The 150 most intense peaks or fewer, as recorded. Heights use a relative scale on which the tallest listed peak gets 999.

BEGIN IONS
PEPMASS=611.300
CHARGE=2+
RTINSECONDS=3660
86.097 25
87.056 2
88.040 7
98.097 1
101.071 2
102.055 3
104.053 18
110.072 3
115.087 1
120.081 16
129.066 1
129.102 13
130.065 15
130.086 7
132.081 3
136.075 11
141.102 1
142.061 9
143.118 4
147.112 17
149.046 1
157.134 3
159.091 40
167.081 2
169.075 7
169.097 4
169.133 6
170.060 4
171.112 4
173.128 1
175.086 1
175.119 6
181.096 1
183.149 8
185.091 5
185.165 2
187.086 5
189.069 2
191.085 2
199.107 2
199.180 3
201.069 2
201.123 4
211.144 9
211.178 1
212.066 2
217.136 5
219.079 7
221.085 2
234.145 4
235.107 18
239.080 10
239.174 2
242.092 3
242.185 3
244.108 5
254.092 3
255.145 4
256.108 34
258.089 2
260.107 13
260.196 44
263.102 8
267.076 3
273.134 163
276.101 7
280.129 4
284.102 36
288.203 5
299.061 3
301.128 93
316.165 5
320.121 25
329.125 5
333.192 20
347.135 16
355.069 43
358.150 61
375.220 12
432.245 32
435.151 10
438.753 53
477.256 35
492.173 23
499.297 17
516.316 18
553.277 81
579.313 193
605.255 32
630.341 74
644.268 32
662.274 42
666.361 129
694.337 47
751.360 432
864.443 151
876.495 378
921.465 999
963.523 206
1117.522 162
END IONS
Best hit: NWGIGDFGDLK
Assignment confidence: 99%
Could also be: none in contention
Mods: none | Monoisotopic mass: 1220.5826 Da | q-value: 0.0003
Assignments:
Imm-L/I: 86.10
a1: 87.06
Imm-D: 88.04
Imm-F: 120.08
y1-H2O: 129.10
y1-NH3: 130.09
internal GI-CO: 143.12
y1: 147.11
Imm-W: 159.09
internal GI: 171.11
internal DF-CO: 235.11
y2-H2O: 242.19
internal WG: 244.11
y2: 260.20
internal DF: 263.10
a2: 273.13
b2-NH3: 284.10
b2: 301.13
internal GDF: 320.12
b3: 358.15
y3: 375.22
y4: 432.25
internal DFGD: 435.15
y5: 579.31
y6: 694.34
y7: 751.36
y8: 864.44
y9: 921.47

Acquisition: Cleaved with trypsin. The peptides were measured on Q Exactive.